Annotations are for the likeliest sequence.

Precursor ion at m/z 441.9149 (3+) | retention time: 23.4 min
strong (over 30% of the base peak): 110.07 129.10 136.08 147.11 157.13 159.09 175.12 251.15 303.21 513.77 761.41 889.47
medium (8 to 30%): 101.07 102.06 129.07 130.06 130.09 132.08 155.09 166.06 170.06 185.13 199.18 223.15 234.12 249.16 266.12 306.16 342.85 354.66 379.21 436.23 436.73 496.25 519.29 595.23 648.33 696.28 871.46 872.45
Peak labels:
* 175.12 = y1 +R
* 303.21 = y2 +K
* 519.29 = y4 +SE
* 648.33 = y5 +E
* 761.41 = y6 +L
* 889.47 = y7 +Q
* 513.77 = y8++ +H
* 342.85 = y8+++
* 185.13 = b2 +AL
* 871.46 = y7-H2O
* 872.45 = y7-NH3
* 436.23 = y7-H2O++
* 436.73 = y7-NH3++
* 157.13 = a2
* 223.15 = internal IH-CO
* 251.15 = internal IH
* 266.12 = internal HQ
* 379.21 = internal IHQ
* 101.07 = imm(Q)
* 102.06 = imm(E)
* 110.07 = imm(H)
Suggested sequence: ALIHQLESEKR (very strong)
Modifications: none
Chemical formula: C57H98N18O18
Mass error: -5.9 ppm
Intensity explained: 60%
Backbone bonds with an ion: 8 of 10
Organism: Nitrospira moscoviensis
Precursor neutral mass: 1322.723 Da
Stretches of unproven order: A1-L2, S8-E9

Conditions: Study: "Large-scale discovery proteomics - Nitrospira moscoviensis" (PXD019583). Taxonomy: Nitrospira moscoviensis. Experimental condition: run type: fraction series; strain: M-1; genome: NZ_CP011801.1; material: cells; medium: NOB mineral salts medium with nitrite; setting: membrane bioreactor, steady state; extract: soluble protein fraction, high pH reversed-phase fractionated; fraction: high pH fraction 3. Peptides were generated by digestion with trypsin. Measurements were performed with Q Exactive as the instrument.